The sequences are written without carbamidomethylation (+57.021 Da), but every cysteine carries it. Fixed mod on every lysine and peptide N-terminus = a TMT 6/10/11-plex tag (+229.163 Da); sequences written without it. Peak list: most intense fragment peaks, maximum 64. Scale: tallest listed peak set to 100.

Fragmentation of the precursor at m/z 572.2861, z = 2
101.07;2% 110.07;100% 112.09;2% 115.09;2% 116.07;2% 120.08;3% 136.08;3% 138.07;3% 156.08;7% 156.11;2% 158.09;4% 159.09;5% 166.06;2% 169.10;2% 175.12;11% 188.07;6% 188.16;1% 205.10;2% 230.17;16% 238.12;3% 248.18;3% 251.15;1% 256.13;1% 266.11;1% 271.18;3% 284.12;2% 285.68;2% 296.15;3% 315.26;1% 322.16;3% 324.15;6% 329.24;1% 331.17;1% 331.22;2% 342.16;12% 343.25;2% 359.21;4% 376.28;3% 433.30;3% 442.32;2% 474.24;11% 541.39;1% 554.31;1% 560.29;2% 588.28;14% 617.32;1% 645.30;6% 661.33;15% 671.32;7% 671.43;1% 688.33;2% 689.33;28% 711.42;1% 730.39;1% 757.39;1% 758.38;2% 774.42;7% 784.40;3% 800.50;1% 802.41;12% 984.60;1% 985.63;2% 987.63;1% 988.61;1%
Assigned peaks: y1 +W 205.10 | y2 +H 342.16 | b1 +E 359.21 | b2 +D 474.24 | b3 +N 588.28 | b4 +T 689.33 | b5 +I 802.41 | y2-H2O 324.15 | b4-H2O 671.32 | b5-H2O 784.40 | a1 331.22 | a3 560.29 | a4 661.33 | a5 774.42 | int IH 251.15 | immonium H 110.07 | immonium W 159.09 | intact tag 230.17
Best match: EDNTIHW
ID confidence: 98%
Mods: only the fixed ones
Formula: C48[13C]4H75N12[15N]O16
Monoisotopic mass: 1142.5559 Da
Intensity explained: 69%
Backbone bonds with an ion: 6 of 6
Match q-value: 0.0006
Organism: Bos taurus
Precursor neutral mass: 1142.558 Da
Peptide ends: one end was not made by the enzyme
Residues the ladder does not order: none

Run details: This sample is of Bos taurus origin. Sample details: strain: Holstein; material: blood plasma. Proteins were subjected to digestion with trypsin. For these measurements the instrument was Q Exactive Plus.